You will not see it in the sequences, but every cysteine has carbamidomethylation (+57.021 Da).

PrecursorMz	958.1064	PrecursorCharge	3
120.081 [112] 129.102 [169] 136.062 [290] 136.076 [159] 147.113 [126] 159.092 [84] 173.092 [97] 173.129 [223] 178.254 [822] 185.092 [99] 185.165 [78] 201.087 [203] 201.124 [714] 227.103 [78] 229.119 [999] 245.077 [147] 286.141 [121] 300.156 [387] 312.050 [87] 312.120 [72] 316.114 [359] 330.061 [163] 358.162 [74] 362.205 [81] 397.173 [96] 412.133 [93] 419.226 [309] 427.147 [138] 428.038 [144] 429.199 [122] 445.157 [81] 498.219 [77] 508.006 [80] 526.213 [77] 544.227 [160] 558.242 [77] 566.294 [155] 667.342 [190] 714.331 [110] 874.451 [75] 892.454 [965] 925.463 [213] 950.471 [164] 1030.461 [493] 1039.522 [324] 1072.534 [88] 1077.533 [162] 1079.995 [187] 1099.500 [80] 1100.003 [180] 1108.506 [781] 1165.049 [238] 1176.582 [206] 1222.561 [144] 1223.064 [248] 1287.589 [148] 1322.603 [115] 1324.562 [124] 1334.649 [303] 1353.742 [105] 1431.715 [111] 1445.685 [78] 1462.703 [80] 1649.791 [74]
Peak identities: 120.08 is Imm-F; 129.10 is y1-H2O; 136.08 is Imm-Y; 147.11 is y1; 173.09 is y4-NH3++; 201.12 is a2; 229.12 is b2; 300.16 is b3; 316.11 is int AED; 362.21 is y4; 419.23 is y5; 429.20 is b4; 445.16 is int EAED; 526.21 is b5-H2O; 544.23 is b5; 566.29 is y6; 667.34 is y7; 1165.05 is y21++; 1222.56 is y22++; 1223.06 is y22++ 13C; 1322.60 is y24++
Candidates:
1) VEAEDVGVYYCAHN[Ammonia-loss]LELPYTFGGGTK	0.30
2) other	0.70

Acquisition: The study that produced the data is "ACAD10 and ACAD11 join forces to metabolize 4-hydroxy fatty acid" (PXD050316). The sample was sourced from Homo sapiens. The sample: material: cell lysate affinity pull-down; extract: anti-HA pull-down. Enzyme used for proteolysis: trypsin. Instrument: Orbitrap Fusion Lumos; fragmentation: HCD.